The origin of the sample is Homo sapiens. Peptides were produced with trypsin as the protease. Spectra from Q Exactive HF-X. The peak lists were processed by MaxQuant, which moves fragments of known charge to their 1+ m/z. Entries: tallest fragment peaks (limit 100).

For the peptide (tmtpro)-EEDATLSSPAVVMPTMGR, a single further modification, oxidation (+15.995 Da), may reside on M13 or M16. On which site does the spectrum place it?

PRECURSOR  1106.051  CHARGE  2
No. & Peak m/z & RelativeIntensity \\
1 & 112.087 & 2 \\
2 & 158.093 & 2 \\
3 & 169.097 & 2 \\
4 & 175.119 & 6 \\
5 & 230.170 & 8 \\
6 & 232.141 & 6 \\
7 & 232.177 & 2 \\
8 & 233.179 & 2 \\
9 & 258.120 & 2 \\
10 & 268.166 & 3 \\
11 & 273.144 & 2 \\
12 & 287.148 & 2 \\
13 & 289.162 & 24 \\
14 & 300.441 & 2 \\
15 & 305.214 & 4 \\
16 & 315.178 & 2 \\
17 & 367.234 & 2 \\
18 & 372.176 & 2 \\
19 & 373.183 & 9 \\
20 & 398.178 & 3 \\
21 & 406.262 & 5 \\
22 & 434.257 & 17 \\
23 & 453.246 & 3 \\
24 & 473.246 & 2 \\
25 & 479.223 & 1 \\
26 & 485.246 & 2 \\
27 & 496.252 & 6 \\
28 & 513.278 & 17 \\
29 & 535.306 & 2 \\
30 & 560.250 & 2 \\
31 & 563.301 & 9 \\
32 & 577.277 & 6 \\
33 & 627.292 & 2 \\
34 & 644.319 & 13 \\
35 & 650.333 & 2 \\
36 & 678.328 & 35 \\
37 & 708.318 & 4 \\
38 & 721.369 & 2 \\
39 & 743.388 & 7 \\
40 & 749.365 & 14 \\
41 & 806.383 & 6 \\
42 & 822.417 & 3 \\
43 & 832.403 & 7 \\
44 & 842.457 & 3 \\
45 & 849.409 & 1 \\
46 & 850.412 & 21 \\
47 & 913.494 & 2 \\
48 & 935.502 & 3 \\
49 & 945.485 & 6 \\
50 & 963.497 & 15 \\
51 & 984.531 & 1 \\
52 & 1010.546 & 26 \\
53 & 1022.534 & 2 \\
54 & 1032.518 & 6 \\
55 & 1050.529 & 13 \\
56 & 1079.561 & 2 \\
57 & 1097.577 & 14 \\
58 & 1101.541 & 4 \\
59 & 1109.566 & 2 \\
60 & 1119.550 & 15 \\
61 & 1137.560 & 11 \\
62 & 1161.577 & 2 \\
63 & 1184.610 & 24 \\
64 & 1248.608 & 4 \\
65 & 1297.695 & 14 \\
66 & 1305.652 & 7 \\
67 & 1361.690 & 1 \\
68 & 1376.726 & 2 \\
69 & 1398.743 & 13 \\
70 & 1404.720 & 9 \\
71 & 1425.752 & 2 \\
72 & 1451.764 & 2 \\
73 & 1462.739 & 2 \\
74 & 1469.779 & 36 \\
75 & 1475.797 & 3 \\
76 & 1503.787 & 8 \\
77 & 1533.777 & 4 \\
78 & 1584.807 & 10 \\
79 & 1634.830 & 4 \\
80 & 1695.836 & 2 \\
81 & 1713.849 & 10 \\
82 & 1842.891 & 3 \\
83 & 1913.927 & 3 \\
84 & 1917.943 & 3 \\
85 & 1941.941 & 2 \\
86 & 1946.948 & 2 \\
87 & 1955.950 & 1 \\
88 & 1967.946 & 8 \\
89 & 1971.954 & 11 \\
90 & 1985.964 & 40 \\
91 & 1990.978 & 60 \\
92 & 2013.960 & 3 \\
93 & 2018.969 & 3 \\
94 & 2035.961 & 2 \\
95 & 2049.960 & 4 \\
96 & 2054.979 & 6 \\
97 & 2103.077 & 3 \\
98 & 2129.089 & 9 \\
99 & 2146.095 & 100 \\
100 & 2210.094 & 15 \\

Fits M16, not M13: y5 at 577.277 and b13 at 1634.830. The site is M16, and the peptide is written (tmtpro)-EEDATLSSPAVVMPTM(ox)GR.

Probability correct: 0.99
Peak annotations: imm. R-NH3 112.087 | y1-NH3 158.093 | y1 175.119 | y2 232.141 | internal PAV 268.166 | cleaved tag 305.214 | y3-CH4SO 315.178 | internal PAVV 367.234 | a1 406.262 | b1 434.257 | y5-CH4SO 513.278 | a2 535.306 | y5-NH3 560.250 | b2 563.301 | y5 577.277 | y6-CH4SO 644.319 | a3 650.333 | b3 678.328 | y6 708.318 | a4 721.369 | y7-CH4SO 743.388 | b4 749.365 | a5 822.417 | b5-H2O 832.403 | y8-CH4SO 842.457 | b5 850.412 | y9-CH4SO 913.494 | a6 935.502 | b6-H2O 945.485 | b6 963.497 | y10-CH4SO 1010.546 | a7 1022.534 | b7-H2O 1032.518 | b7 1050.529 | y11-CH4SO 1097.577 | a8 1109.566 | b8-H2O 1119.550 | b8 1137.560 | y11 1161.577 | y12-CH4SO 1184.610 | y12 1248.608 | y13-CH4SO 1297.695 | b10 1305.652 | y13 1361.690 | a11 1376.726 | y14-CH4SO 1398.743 | b11 1404.720 | y14 1462.739 | y15-CH4SO 1469.779 | a12 1475.797 | b12 1503.787 | y15 1533.777 | y16-CH4SO 1584.807 | b13 1634.830 | y17-CH4SO 1713.849 | b17-H2O 2018.969